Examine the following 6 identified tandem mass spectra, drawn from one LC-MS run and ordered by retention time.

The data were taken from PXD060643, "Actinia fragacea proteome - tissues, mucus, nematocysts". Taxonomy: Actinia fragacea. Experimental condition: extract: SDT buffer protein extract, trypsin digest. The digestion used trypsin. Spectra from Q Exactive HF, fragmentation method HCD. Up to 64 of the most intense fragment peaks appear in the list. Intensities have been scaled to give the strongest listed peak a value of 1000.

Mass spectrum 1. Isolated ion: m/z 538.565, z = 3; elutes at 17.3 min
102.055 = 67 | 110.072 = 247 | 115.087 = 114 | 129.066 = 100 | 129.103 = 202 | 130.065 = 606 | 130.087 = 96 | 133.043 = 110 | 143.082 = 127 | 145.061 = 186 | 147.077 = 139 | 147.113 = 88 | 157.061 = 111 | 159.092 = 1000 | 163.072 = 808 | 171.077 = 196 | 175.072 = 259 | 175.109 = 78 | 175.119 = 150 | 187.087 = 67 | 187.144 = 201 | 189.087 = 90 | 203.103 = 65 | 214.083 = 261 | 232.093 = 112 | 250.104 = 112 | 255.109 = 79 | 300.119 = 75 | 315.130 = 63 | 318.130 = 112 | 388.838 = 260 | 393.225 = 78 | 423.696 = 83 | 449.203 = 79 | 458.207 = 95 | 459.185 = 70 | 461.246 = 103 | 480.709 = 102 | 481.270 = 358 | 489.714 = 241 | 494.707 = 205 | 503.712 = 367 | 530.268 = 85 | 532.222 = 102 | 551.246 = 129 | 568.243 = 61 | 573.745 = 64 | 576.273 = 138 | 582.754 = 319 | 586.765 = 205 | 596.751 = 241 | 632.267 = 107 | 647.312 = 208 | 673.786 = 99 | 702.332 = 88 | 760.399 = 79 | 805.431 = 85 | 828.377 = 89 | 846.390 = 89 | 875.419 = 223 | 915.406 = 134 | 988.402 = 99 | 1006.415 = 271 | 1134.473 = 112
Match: AAIHGHDGSC(+57.02)WATSSG
Confidence: very strong, 99%
PTMs: carbamidomethylation on C10 | Theoretical neutral mass: 1612.6689 Da
Identified fragments:
| m/z | ion |
|---|---|
| 110.072 | imm H |
| 115.087 | a2+ |
| 133.043 | imm C(cam) |
| 143.082 | b2+ |
| 145.061 | y2-H2O+ |
| 147.077 | internal SS-CO |
| 157.061 | internal SS-H2O |
| 159.092 | imm W |
| 163.072 | y2+ |
| 171.077 | internal TS-H2O |
| 175.072 | internal SS |
| 189.087 | internal TS |
| 232.093 | y3-H2O+ |
| 250.104 | y3+ |
| 393.225 | b4+ |
| 423.696 | b9++ |
| 494.707 | b10-H2O++ |
| 503.712 | b10++ |
| 596.751 | b11++ |
| 632.267 | b12++ |
| 673.786 | b13-H2O++ |
| 702.332 | b7+ |
| 828.377 | b9-H2O+ |
| 846.390 | b9+ |
| 988.402 | b10-H2O+ |
| 1006.415 | b10+ |

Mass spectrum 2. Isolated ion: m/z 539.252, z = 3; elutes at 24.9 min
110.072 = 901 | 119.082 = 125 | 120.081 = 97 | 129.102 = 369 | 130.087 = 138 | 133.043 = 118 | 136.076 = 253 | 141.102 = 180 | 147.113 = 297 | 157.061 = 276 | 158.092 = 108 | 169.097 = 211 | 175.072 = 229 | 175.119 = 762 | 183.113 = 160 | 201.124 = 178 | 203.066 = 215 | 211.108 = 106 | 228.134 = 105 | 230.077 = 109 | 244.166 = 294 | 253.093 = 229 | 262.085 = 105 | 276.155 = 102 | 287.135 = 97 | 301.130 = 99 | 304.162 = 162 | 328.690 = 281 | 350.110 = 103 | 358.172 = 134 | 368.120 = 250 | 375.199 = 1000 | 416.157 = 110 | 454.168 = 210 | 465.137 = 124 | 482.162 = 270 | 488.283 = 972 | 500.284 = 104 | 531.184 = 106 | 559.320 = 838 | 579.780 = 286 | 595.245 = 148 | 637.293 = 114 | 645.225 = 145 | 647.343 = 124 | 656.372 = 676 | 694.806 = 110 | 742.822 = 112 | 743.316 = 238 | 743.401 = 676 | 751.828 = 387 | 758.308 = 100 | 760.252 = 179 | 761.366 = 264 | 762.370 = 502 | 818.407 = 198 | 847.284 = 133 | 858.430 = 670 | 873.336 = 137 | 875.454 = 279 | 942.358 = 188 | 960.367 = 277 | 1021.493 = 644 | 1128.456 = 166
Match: INDDHYDSPAIAER
Confidence: very strong, 99%
PTMs: none | Theoretical neutral mass: 1614.7274 Da
Identified fragments:
| m/z | ion |
|---|---|
| 110.072 | imm H |
| 136.076 | imm Y |
| 141.102 | internal PA-CO |
| 158.092 | y1-NH3+ |
| 169.097 | internal PA |
| 175.072 | internal DS-CO |
| 175.119 | y1+ |
| 203.066 | internal DS |
| 211.108 | b2-NH3+ |
| 228.134 | b2+ |
| 230.077 | internal ND |
| 253.093 | internal DH |
| 287.135 | y2-NH3+ |
| 301.130 | internal HY |
| 304.162 | y2+ |
| 328.690 | y6++ |
| 358.172 | y3-NH3+ |
| 368.120 | internal DDH |
| 375.199 | y3+ |
| 416.157 | internal DHY |
| 482.162 | internal NDDH |
| 488.283 | y4+ |
| 531.184 | internal DDHY |
| 559.320 | y5+ |
| 579.780 | y10++ |
| 595.245 | b5+ |
| 637.293 | y11++ |
| 656.372 | y6+ |
| 694.806 | y12++ |
| 742.822 | y13-H2O++ |
| 743.316 | y13-NH3++ |
| 743.401 | y7+ |
| 751.828 | y13++ |
| 758.308 | b6+ |
| 858.430 | y8+ |
| 873.336 | b7+ |
| 942.358 | b8-H2O+ |
| 960.367 | b8+ |
| 1021.493 | y9+ |
| 1128.456 | b10+ |

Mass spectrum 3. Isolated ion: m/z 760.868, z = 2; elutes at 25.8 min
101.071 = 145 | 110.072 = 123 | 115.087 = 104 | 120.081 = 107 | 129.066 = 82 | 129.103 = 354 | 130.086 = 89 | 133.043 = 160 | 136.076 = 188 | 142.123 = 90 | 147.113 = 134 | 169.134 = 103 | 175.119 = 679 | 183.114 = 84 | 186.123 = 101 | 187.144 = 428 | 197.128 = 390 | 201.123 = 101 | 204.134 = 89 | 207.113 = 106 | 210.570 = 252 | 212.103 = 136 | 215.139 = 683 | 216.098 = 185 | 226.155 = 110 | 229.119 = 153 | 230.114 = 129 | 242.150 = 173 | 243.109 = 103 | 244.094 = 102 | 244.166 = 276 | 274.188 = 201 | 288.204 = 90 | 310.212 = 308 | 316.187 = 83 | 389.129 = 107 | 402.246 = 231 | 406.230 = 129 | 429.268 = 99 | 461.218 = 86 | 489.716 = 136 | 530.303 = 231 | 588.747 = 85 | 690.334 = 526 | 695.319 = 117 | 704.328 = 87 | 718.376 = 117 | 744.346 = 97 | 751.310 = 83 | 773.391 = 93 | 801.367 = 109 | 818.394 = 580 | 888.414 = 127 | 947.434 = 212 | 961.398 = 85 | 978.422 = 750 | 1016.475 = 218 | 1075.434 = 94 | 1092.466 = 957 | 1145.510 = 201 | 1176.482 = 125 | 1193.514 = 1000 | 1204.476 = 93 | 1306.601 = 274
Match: LTLTNC(+57.02)QC(+57.02)QQVR
Confidence: very strong, 99%
PTMs: carbamidomethylation on C6 and carbamidomethylation on C8 | Theoretical neutral mass: 1519.7235 Da
Identified fragments:
| m/z | ion |
|---|---|
| 101.071 | imm Q |
| 133.043 | imm C(cam) |
| 175.119 | y1+ |
| 187.144 | a2+ |
| 197.128 | b2-H2O+ |
| 215.139 | b2+ |
| 216.098 | internal TN |
| 274.188 | y2+ |
| 310.212 | b3-H2O+ |
| 316.187 | internal TLT |
| 402.246 | y3+ |
| 429.268 | b4+ |
| 489.716 | y7++ |
| 530.303 | y4+ |
| 588.747 | y9-NH3++ |
| 690.334 | y5+ |
| 695.319 | y11-H2O++ |
| 704.328 | y11++ |
| 801.367 | y6-NH3+ |
| 818.394 | y6+ |
| 961.398 | y7-NH3+ |
| 978.422 | y7+ |
| 1075.434 | y8-NH3+ |
| 1092.466 | y8+ |
| 1176.482 | y9-NH3+ |
| 1193.514 | y9+ |
| 1306.601 | y10+ |

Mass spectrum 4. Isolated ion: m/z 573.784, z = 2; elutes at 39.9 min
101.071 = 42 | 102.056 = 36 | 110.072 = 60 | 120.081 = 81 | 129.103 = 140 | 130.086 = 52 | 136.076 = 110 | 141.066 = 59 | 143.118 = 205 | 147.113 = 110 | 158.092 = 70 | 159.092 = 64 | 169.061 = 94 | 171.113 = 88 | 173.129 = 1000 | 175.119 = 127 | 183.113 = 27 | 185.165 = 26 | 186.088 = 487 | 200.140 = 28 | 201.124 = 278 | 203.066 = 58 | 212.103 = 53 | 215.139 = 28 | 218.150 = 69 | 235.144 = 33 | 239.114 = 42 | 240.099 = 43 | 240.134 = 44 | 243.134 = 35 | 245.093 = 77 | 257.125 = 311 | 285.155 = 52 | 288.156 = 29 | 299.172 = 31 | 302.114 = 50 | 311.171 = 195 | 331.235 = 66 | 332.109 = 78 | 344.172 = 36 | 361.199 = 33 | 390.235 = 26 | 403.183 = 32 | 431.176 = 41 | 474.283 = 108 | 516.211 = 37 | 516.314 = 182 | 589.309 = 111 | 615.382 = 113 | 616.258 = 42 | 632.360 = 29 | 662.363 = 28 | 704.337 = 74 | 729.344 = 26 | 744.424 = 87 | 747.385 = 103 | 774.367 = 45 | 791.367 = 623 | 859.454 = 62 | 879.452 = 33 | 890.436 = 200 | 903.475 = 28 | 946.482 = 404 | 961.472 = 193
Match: ANAVSDDLWR
Confidence: very strong, 99%
PTMs: none | Theoretical neutral mass: 1145.5465 Da
Identified fragments:
| m/z | ion |
|---|---|
| 158.092 | a2+ |
| 159.092 | imm W |
| 169.061 | b2-NH3+ |
| 175.119 | y1+ |
| 186.088 | b2+ |
| 239.114 | b3-H2O+ |
| 240.099 | b3-NH3+ |
| 257.125 | b3+ |
| 285.155 | internal NAV |
| 344.172 | y2-NH3+ |
| 361.199 | y2+ |
| 431.176 | internal SDDL |
| 474.283 | y3+ |
| 589.309 | y4+ |
| 704.337 | y5+ |
| 791.367 | y6+ |
| 890.436 | y7+ |
| 961.472 | y8+ |

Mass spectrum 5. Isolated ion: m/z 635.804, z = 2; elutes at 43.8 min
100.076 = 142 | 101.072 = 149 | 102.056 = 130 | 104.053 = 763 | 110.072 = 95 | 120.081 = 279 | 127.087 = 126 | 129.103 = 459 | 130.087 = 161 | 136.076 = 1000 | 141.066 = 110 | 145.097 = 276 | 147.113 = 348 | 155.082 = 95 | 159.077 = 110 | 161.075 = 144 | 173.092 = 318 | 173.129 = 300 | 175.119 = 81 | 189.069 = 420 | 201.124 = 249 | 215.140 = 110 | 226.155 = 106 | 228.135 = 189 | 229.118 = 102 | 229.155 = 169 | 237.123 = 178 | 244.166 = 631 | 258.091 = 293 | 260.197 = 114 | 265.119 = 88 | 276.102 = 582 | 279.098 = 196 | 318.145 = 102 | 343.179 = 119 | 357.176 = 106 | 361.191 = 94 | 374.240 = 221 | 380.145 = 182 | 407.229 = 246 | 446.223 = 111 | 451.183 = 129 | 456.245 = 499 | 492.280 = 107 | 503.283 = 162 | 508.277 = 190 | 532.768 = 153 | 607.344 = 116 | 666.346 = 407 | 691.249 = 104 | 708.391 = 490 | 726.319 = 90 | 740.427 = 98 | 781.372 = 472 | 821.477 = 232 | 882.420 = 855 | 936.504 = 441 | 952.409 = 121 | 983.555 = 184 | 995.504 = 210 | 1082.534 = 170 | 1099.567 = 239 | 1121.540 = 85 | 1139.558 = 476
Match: MGSLTDYENLK
Confidence: very strong, 99%
PTMs: none | Theoretical neutral mass: 1269.5911 Da
Identified fragments:
| m/z | ion |
|---|---|
| 102.056 | imm E |
| 104.053 | imm M |
| 129.103 | y1-H2O+ |
| 130.087 | y1-NH3+ |
| 136.076 | imm Y |
| 147.113 | y1+ |
| 161.075 | a2+ |
| 173.129 | internal SL-CO |
| 189.069 | b2+ |
| 201.124 | internal SL |
| 215.140 | internal LT |
| 228.135 | internal NL |
| 258.091 | b3-H2O+ |
| 260.197 | y2+ |
| 276.102 | b3+ |
| 279.098 | internal DY |
| 357.176 | internal ENL |
| 374.240 | y3+ |
| 380.145 | internal TDY |
| 503.283 | y4+ |
| 532.768 | y9-H2O++ |
| 666.346 | y5+ |
| 781.372 | y6+ |
| 882.420 | y7+ |
| 995.504 | y8+ |
| 1082.534 | y9+ |
| 1121.540 | y10-H2O+ |
| 1139.558 | y10+ |

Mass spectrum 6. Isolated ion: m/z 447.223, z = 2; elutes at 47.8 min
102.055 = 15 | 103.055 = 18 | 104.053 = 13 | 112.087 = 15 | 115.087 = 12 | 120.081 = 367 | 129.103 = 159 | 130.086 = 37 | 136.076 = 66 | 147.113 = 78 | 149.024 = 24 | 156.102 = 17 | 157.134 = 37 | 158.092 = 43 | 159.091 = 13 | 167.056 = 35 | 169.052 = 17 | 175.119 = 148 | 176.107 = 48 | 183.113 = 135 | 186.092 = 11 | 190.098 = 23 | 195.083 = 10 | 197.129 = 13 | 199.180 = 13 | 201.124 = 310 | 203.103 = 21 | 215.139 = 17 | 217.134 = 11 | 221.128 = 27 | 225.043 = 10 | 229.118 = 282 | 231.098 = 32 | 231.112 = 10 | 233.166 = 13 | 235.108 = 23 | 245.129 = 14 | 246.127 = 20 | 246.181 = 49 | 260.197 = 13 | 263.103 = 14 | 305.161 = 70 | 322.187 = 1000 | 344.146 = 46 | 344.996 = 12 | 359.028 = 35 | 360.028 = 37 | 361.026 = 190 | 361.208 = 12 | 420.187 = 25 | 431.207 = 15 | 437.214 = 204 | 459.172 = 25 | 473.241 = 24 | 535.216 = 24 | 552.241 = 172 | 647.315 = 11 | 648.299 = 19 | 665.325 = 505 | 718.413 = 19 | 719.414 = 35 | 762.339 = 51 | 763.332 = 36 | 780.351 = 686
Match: IDLDDFR
Confidence: very strong, 99%
PTMs: none | Theoretical neutral mass: 892.4290 Da
Identified fragments:
| m/z | ion |
|---|---|
| 112.087 | imm R-NH3 |
| 120.081 | imm F |
| 158.092 | y1-NH3+ |
| 175.119 | y1+ |
| 201.124 | a2+ |
| 229.118 | b2+ |
| 235.108 | internal DF-CO |
| 263.103 | internal DF |
| 305.161 | y2-NH3+ |
| 322.187 | y2+ |
| 344.146 | internal DLD |
| 420.187 | y3-NH3+ |
| 437.214 | y3+ |
| 459.172 | internal DLDD |
| 535.216 | y4-NH3+ |
| 552.241 | y4+ |
| 647.315 | y5-H2O+ |
| 648.299 | y5-NH3+ |
| 665.325 | y5+ |
| 762.339 | y6-H2O+ |
| 763.332 | y6-NH3+ |
| 780.351 | y6+ |